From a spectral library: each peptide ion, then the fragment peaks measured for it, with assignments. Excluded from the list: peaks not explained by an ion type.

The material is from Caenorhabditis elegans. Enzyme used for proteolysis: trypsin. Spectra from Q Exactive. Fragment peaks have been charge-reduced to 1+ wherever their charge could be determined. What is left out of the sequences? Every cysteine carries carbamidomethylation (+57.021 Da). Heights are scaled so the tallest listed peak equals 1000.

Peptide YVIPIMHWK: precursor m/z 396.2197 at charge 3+
183.149[249] (internal IP-28)
211.143[107] (internal IP)
235.144[772] (a(2))
263.138[183] (b(2))
333.191[194] (y(2))
601.294[388] (y(4))
714.372[241] (y(5))
811.427[1000] (y(6))
Estimated confidence: very high, 99%

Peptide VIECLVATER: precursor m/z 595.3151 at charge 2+
175.119[256] (y(1))
185.165[714] (a(2))
213.159[283] (b(2))
215.139[41] (internal IE-28)
243.135[26] (internal IE)
304.161[150] (y(2))
342.203[28] (b(3))
405.208[52] (y(3))
476.246[386] (y(4))
575.315[260] (y(5))
688.399[186] (y(6))
848.424[349] (y(7))
977.471[1000] (y(8))
1090.553[37] (y(9))
Estimated confidence: very high, 99%

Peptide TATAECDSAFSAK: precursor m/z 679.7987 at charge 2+
145.097[874] (a(2))
147.113[62] (y(1))
155.081[73] (b(2)-18)
173.092[1000] (b(2))
218.151[68] (y(2))
256.128[286] (b(3)-18)
274.141[281] (b(3))
305.182[347] (y(3))
327.167[165] (b(4)-18)
452.250[179] (y(4))
523.287[72] (y(5))
610.320[189] (y(6))
620.266[43] (y(12)-18^2+)
725.343[241] (y(7))
885.375[684] (y(8))
996.412[54] (y(9)-18)
1014.419[643] (y(9))
1085.458[536] (y(10))
1186.502[307] (y(11))
Estimated confidence: very high, 99%

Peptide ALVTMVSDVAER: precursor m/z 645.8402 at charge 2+
157.133[513] (a(2))
173.128[91] (internal VT-28)
175.119[153] (y(1))
183.113[42] (internal VT-18)
185.128[704] (b(2))
201.124[135] (internal VT)
205.100[80] (internal TM-28)
233.095[72] (internal TM)
284.197[102] (b(3))
314.154[29] (internal VTM-18)
332.165[22] (internal VTM)
367.233[97] (b(4)-18)
375.196[64] (y(3))
385.246[119] (b(4))
474.267[212] (y(4))
498.273[63] (b(5)-18)
589.293[92] (y(5))
676.325[639] (y(6))
775.395[867] (y(7))
906.433[581] (y(8))
1007.480[1000] (y(9))
1106.550[314] (y(10))
Estimated confidence: very high, 99%

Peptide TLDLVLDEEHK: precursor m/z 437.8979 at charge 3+
147.112[48] (y(1))
185.165[321] (internal LV-28)
187.144[1000] (a(2))
201.124[618] (internal LD-28)
213.160[49] (internal LV)
215.140[90] (b(2))
229.119[561] (internal LD)
284.172[93] (y(2))
657.284[142] (y(5))
770.368[501] (y(6))
869.429[79] (y(7))
Estimated confidence: very high, 99%